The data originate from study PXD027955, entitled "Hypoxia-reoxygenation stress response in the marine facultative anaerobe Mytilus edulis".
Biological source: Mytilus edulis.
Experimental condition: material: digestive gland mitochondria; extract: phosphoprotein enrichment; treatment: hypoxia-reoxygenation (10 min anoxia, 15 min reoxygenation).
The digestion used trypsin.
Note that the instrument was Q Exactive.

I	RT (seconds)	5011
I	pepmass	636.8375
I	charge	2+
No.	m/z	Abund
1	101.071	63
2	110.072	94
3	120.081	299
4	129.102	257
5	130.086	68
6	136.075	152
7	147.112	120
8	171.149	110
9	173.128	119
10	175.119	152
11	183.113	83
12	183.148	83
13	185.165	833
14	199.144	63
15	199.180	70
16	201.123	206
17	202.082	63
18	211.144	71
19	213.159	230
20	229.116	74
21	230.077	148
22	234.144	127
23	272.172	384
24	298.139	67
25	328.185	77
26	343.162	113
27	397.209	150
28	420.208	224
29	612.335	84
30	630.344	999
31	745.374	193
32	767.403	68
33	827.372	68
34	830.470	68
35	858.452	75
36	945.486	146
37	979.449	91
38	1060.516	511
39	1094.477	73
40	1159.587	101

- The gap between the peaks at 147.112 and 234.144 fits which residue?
  A difference of 87.032 is observed; it matches serine (S), residue mass 87.032.

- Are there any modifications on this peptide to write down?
  No modifications to list.

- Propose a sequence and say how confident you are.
  IVDSLDPLGESK
How sure: 99%

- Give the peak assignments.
  129.102: y1-H2O, 130.086: y1-NH3, 147.112: y1, 173.128: SL-CO internal, 183.113: SL-H2O internal, 183.148: PL-CO internal, 185.165: a2, 201.123: SL internal, 211.144: PL internal, 213.159: b2, 229.116: LD internal, 234.144: y2, 328.185: b3, 397.209: b4-H2O, 420.208: y4, 612.335: y6-H2O, 630.344: y6, 745.374: y7, 858.452: y8, 945.486: y9, 1060.516: y10, 1159.587: y11